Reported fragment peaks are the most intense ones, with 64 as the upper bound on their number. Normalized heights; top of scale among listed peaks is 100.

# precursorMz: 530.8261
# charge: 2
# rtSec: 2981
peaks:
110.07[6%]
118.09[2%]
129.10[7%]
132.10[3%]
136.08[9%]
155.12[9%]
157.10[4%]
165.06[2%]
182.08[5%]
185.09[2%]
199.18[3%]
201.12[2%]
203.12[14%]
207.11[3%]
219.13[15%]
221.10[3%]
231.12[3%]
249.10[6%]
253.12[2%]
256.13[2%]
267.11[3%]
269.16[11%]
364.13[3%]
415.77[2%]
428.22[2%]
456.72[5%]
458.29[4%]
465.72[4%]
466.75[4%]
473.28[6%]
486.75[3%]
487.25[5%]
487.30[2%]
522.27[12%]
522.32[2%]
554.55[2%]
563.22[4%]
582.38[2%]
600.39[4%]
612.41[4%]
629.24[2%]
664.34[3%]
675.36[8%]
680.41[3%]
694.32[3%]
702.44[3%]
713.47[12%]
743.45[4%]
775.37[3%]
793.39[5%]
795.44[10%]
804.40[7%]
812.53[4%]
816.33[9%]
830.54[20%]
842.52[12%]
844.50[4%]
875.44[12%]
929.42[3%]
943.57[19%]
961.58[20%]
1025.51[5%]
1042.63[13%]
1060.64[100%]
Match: VMKKIIETV
How sure: 99%
PTMs: none | Matched intensity: 50% | Protein's organism: Homo sapiens | Observed mass: 1059.638 Da | Stretches of unproven order: none
Peak annotations:
p: 1060.64
y8: 961.58
y7: 830.54
b8: 943.57
y2: 219.13
a2: 203.12
b7: 842.52
b6: 713.47
b5: 600.39
y7-H2O: 812.53
y6: 702.44
b2: 231.12
y1: 118.09
y7^2: 415.77
b4: 487.30
y2-H2O: 201.12
b5-H2O: 582.38
Probably co-isolated: EHDAQIVHI (2+, m/z 531.27): y1 132.10, b2 267.11, y2 269.16, y6 680.41, b6 694.32, b7 793.39, y7 795.44

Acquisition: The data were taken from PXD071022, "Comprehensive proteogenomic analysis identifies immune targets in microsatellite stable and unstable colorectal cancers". The sample was prepared from Homo sapiens. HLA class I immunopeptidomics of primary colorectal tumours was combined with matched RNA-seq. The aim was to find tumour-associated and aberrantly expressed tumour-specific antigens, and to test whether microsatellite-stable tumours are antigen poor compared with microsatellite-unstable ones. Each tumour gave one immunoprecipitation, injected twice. The sample: material: primary tumor tissue (colon); clinical group: colorectal adenocarcinoma; extract: HLA class I peptides (W6/32 immunoprecipitation). The samples were not digested with a protease. The data come from Orbitrap Ascend.